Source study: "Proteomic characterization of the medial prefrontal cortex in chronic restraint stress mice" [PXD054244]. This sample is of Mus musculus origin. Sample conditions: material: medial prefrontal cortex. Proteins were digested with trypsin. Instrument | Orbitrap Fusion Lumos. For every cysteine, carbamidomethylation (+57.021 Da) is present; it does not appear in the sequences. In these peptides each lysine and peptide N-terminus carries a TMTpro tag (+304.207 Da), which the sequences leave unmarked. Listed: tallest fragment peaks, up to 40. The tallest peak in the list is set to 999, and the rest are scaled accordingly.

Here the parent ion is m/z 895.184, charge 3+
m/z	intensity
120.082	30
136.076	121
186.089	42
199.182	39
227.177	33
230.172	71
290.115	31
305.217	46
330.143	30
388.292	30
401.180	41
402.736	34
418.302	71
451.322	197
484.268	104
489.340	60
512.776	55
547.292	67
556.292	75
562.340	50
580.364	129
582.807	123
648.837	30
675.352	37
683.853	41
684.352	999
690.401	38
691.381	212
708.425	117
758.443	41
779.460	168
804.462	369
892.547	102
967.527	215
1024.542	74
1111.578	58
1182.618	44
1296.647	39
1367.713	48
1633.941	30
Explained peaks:
- y1, 451.322
- y2, 580.364
- y3, 708.425
- y4, 779.460
- y5, 892.547
- b2, 562.340
- b3, 691.381
- b4, 804.462
- b5, 967.527
- b6, 1024.542
- b7, 1111.578
- b8, 1182.618
- b9, 1296.647
- b10, 1367.713
- internal AN, 186.089
- internal LL-CO, 199.182
- internal LL, 227.177
- internal GSAN, 330.143
- Y immonium, 136.076
- cleaved tag, 305.217
Match: AWELYGSANAVVLLIAQEK
How sure: 0.99
Mods: only the fixed ones; Monoisotopic mass: 2682.5242 Da; Bond coverage: 14 of 18; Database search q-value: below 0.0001; Neutral mass: 2682.530 Da; Stretches of unproven order: A1-W2, V11-L14